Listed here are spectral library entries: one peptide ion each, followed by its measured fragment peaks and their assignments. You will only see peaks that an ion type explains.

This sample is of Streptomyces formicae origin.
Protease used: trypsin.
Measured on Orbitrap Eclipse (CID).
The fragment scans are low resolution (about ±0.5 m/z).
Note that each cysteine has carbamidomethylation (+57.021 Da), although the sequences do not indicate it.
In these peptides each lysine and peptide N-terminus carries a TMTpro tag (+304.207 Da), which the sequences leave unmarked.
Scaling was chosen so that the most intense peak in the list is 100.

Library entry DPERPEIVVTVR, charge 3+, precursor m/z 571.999
(913.5,2) y8+i
(912.5,4) y8
(770.5,4) b11(2+)
(647.9,100) y11(2+)
(534.8,3) y9(2+)
(421.1,4) b1+i
(420.2,60) b1
Assignment confidence: very strong

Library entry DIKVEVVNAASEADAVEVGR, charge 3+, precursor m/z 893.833
(1387.7,51) y14
(1288.7,35) y13
(1174.6,36) y12
(1131.1,37) y19(2+)
(1104.6,45) y11+i
(1103.6,52) y11
(1032.5,45) y10
(1025.5,28) b14(2+)
(867.8,100) b11(2+)
(825.0,98) b10(2+)
(816.5,39) y8
(788.9,77) b9(2+)
(753.4,56) b8(2+)
(696.4,51) b7(2+)
(646.9,48) b6(2+)
(630.4,50) y6
(597.3,33) b5(2+)
(331.2,25) y3
Assignment confidence: very strong

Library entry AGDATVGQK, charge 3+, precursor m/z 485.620
(876.5,8) b7
(820.5,8) b6+i
(819.4,26) b6
(721.3,5) b5+i
(720.4,29) b5
(636.4,64) y3
(619.4,12) b4
(580.3,6) y2+i
(579.4,29) y2
(479.7,17) prec-H2O(3+)
(452.3,13) y1+i
(451.2,80) y1
(438.9,65) b7(2+)
(410.2,47) b6(2+)
(401.2,100) b6-H2O(2+)
(368.2,22) y4(2+)
(360.7,7) b5(2+)
(351.7,8) b5-H2O(2+)
(318.7,46) y3(2+)
(310.1,6) b4(2+)
(290.2,14) y2(2+)
Assignment confidence: very strong